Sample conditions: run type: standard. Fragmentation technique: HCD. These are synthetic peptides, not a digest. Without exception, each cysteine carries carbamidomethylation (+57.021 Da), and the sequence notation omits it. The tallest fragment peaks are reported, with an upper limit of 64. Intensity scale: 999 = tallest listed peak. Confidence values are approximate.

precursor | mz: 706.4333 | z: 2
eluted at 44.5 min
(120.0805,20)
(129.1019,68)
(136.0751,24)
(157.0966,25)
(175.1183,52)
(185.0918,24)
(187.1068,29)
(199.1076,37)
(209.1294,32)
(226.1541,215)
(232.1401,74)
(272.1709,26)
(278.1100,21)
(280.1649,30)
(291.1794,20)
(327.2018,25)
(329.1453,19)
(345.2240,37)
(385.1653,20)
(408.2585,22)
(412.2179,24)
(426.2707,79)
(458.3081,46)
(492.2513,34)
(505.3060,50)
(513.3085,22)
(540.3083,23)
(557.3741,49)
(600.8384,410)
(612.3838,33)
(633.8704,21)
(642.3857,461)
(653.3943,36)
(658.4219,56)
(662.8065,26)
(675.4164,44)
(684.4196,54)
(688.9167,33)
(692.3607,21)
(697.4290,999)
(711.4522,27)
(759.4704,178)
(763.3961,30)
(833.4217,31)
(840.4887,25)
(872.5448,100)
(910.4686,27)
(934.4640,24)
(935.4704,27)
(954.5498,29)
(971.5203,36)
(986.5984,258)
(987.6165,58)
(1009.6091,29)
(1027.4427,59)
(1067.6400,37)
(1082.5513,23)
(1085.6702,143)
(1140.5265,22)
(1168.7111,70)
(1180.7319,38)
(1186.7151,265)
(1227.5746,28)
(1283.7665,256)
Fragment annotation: 175.1183 -> y1; 199.1076 -> internal PT; 209.1294 -> b2-NH3; 226.1541 -> b2; 232.1401 -> y2; 327.2018 -> b3; 345.2240 -> y3; 408.2585 -> b4-H2O; 412.2179 -> internal PTVN; 426.2707 -> b4; 458.3081 -> y4; 540.3083 -> b5; 557.3741 -> y5; 633.8704 -> y12-NH3 2+; 642.3857 -> y12 2+; 653.3943 -> b6; 658.4219 -> y6; 697.4290 -> p-H2O 2+; 759.4704 -> y7; 872.5448 -> y8; 954.5498 -> b9; 986.5984 -> y9; 1067.6400 -> b10; 1085.6702 -> y10; 1168.7111 -> y11-H2O; 1180.7319 -> b11; 1186.7151 -> y11; 1283.7665 -> y12
ID: KPTVNLTTVLIGR (secure, 99%)
Theoretical neutral mass: 1410.8558 Da
Intensity explained: 71%
Neutral mass: 1410.852 Da